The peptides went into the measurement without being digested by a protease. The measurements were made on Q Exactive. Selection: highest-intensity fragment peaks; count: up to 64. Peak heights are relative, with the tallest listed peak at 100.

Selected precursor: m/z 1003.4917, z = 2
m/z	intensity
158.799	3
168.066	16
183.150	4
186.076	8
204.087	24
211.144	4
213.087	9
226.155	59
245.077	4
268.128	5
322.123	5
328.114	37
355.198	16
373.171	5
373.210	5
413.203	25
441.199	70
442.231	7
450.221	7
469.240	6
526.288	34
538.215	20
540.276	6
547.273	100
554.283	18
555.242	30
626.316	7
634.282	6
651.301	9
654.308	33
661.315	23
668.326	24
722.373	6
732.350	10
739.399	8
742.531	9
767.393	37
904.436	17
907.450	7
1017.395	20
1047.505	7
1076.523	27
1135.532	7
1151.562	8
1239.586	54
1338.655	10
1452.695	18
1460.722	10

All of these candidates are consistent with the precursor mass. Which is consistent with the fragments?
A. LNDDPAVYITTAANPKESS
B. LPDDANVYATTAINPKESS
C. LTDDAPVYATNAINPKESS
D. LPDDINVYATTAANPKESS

D, LPDDINVYATTAANPKESS.

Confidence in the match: 99%
Ion assignments: 322.123 [y3], 450.221 [y4], 547.273 [y5], 661.315 [y6], 732.350 [y7], 904.436 [y9], 1076.523 [y11], 1239.586 [y12], 1338.655 [y13], 1452.695 [y14], 211.144 [b2], 441.199 [b4], 554.283 [b5], 668.326 [b6], 767.393 [b7], 907.450 [b17^2], 651.301 [b6-NH3], 183.150 [a2], 413.203 [a4], 526.288 [a5], 739.399 [a7], 213.087 [int. PD], 226.155 [int. PK], 328.114 [int. PDD], 355.198 [int. PKE], 442.231 [int. DINV], 469.240 [int. NPKE], 555.242 [int. PDDIN], 654.308 [int. PDDINV]